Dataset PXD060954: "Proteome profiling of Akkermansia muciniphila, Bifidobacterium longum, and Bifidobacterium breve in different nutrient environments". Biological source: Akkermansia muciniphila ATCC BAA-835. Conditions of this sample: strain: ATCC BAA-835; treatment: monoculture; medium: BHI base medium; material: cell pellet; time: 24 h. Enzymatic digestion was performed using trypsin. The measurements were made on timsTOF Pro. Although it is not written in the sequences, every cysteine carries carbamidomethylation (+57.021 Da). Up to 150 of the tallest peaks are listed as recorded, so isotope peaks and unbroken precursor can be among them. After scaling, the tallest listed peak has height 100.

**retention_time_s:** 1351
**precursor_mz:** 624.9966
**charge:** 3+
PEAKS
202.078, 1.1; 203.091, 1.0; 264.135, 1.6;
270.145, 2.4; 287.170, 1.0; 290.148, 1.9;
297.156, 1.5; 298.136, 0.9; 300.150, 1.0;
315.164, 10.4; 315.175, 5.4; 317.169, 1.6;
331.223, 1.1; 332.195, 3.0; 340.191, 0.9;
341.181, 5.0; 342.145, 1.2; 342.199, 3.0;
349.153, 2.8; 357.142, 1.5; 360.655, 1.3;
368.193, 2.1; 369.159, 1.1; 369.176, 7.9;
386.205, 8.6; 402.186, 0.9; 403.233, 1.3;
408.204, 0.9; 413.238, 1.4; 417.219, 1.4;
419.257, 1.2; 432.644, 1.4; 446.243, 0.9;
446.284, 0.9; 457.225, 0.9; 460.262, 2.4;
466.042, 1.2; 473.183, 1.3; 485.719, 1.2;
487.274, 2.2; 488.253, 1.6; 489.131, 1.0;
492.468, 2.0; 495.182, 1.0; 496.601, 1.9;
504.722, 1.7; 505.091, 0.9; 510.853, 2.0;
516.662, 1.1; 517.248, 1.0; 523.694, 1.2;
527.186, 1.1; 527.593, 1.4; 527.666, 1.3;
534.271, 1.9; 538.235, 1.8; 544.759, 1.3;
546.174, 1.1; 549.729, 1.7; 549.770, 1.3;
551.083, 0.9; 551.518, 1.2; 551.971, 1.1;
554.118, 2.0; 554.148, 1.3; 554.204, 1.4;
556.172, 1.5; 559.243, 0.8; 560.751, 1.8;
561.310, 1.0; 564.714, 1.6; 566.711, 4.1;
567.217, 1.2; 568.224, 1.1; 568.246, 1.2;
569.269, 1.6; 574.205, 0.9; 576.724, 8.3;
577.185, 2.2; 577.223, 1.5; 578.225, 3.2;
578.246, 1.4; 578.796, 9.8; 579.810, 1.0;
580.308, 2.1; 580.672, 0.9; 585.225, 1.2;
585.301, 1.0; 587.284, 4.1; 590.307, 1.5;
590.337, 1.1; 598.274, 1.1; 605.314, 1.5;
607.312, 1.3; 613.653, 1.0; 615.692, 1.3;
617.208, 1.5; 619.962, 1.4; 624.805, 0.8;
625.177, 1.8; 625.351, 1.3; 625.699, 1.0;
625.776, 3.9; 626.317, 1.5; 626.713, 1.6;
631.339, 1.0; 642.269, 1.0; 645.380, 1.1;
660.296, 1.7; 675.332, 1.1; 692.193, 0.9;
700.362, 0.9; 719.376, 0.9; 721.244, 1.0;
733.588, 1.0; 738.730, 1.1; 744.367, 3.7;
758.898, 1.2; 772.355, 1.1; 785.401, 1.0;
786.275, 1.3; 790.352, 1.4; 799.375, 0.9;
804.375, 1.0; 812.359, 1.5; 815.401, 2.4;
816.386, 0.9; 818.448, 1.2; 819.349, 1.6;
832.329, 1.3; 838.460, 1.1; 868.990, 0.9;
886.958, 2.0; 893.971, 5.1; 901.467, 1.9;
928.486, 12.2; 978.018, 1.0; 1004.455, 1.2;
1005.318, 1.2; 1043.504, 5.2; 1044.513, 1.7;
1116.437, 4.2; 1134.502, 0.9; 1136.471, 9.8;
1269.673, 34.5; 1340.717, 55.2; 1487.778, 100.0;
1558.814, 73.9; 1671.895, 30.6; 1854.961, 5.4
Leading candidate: SNLAFALIDLPEEERR
Estimated probability: 99%
PTMs: none; Monoisotopic mass: 1871.9741 Da; Protein match: Squalene/phytoene synthase (Amuc_1464, B2UL13); Residues: 13-28; Order not shown by the fragments: S1-N2, P11-E13
Ions assigned: 202.078 = b2, 287.170 = a3, 290.148 = internal-AFA, 297.156 = b3-H2O, 298.136 = b3-NH3, 315.164 = b3, 331.223 = y2, 332.195 = internal-LAF, 342.199 = internal-LID, 368.193 = b4-H2O, 369.176 = b4-NH3, 386.205 = b4, 403.233 = internal-LAFA, 408.204 = y6²⁺, 413.238 = internal-ALID, 460.262 = y3, 578.796 = y9²⁺, 587.284 = b6-NH3, 700.362 = b7-NH3, 815.401 = y6, 928.486 = y7, 1043.504 = y8, 1044.513 = y8 iso1, 1269.673 = y10, 1340.717 = y11, 1487.778 = y12, 1558.814 = y13, 1671.895 = y14